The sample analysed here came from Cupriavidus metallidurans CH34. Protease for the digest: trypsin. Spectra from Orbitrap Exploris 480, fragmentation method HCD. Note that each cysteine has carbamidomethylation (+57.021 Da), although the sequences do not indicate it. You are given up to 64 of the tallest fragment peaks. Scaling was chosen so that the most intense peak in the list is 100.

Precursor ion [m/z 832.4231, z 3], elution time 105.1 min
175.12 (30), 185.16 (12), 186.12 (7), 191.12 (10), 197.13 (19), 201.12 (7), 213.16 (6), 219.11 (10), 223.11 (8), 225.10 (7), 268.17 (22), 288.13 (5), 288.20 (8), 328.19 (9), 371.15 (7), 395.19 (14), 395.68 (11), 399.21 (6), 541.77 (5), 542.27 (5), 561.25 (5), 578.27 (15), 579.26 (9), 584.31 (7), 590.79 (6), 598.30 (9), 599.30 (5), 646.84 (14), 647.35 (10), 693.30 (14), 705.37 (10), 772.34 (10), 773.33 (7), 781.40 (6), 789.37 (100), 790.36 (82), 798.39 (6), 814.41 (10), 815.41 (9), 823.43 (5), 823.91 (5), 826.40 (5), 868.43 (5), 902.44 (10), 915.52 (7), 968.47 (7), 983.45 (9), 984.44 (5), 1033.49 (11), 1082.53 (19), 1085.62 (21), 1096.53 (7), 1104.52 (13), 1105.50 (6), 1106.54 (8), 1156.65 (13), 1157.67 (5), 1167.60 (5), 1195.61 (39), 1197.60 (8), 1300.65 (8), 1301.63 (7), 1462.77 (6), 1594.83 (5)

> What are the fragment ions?
175.12 = y1; 185.16 = a2; 197.13 = int. PV; 213.16 = b2; 268.17 = int. PVA; 328.19 = b3; 395.19 = y7++; 399.21 = int. PVAM; 541.77 = b10++; 542.27 = b10++ iso1; 561.25 = y5-NH3; 578.27 = y5; 598.30 = b11++; 646.84 = b12++; 772.34 = y7-NH3; 789.37 = y7; 826.40 = b7; 902.44 = y8; 968.47 = b9; 1033.49 = y9; 1082.53 = b10; 1104.52 = y10; 1195.61 = b11; 1300.65 = y12; 1462.77 = b14

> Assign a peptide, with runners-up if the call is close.
VLDYPTHAANLPVAMIPNCAATR (very high)

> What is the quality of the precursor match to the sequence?
The expected m/z is 832.4226, making the error +0.6 ppm.

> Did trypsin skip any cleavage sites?
The peptide contains none.

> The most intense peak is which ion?
The peak at m/z 789.37 is the ion y7, which here means the last 7 residues (PNCAATR), charge 1+.

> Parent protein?
Fumarate hydratase class I (fumA, Q1LL24), residues 273 to 295.